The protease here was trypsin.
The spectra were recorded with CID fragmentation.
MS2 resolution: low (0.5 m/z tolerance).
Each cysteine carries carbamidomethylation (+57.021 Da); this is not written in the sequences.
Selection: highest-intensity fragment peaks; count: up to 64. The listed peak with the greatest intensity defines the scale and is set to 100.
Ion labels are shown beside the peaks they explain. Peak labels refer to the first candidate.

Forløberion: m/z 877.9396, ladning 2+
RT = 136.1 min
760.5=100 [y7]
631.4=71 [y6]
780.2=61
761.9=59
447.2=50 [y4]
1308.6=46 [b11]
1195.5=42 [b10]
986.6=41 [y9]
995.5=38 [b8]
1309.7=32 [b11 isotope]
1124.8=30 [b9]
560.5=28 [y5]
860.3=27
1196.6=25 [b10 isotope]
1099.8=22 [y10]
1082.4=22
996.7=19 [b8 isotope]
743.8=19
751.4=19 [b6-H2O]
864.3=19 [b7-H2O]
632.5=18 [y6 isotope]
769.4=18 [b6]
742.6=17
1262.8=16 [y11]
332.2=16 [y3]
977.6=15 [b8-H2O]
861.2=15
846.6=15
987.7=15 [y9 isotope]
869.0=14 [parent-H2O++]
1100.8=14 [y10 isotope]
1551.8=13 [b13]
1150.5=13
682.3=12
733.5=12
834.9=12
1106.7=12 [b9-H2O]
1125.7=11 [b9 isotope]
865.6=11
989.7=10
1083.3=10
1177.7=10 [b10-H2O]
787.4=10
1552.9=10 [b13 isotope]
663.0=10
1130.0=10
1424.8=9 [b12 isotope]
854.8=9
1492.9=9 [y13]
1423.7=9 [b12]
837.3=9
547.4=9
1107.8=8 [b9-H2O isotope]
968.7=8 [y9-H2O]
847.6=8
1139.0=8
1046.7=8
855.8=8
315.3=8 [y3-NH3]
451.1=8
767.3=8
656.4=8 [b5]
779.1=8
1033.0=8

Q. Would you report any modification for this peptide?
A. No, none to report.

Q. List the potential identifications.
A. MMTEYLLLEAIDQGK [almost certain, 99%]

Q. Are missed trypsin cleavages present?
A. It has none.